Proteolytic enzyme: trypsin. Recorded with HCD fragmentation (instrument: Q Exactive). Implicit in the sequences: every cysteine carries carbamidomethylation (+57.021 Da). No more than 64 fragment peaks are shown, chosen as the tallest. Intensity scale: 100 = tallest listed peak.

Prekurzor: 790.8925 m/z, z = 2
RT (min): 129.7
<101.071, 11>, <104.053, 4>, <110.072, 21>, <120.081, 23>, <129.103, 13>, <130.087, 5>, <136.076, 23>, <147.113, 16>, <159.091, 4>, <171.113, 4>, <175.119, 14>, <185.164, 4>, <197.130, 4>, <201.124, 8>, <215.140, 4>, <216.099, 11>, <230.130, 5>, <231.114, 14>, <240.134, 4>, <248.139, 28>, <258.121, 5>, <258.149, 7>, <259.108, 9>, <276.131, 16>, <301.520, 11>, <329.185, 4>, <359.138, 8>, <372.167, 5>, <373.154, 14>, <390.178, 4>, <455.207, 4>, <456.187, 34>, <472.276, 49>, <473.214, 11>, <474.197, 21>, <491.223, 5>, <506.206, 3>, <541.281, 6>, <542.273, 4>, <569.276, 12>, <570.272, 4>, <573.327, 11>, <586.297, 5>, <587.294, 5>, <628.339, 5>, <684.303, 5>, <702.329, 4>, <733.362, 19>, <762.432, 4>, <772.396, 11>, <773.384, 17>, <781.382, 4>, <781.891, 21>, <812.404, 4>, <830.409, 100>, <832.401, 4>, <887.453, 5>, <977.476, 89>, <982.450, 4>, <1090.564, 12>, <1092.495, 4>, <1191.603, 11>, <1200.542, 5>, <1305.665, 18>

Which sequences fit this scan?
1. QFNTIFPCTPVEK - 99%

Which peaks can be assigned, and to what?
m/z 830.409: y7
m/z 977.476: y8
m/z 472.276: y4
m/z 248.139: a2
m/z 120.081: F immonium
m/z 781.891: p-H2O++
m/z 474.197: b4-NH3
m/z 733.362: y6
m/z 1305.665: y11
m/z 276.131: b2
m/z 147.113: y1
m/z 373.154: b3-NH3
m/z 129.103: y1-H2O
m/z 1090.564: y9
m/z 1191.603: y10
m/z 473.214: b4-H2O
m/z 101.071: a1
m/z 216.099: NT internal
m/z 573.327: y5
m/z 259.108: b2-NH3
m/z 359.138: PCT internal
m/z 258.149: y2-H2O
m/z 587.294: b5-NH3
m/z 258.121: b2-H2O
m/z 684.303: PCTPVE internal
m/z 586.297: b5-H2O
m/z 491.223: b4
m/z 130.087: y1-NH3
m/z 372.167: b3-H2O
m/z 390.178: b3
m/z 197.130: PV internal
m/z 215.140: TI internal
m/z 329.185: NTI internal
m/z 812.404: y7-H2O
m/z 1092.495: b9-NH3
m/z 506.206: FPCT internal

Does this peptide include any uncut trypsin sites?
It has none.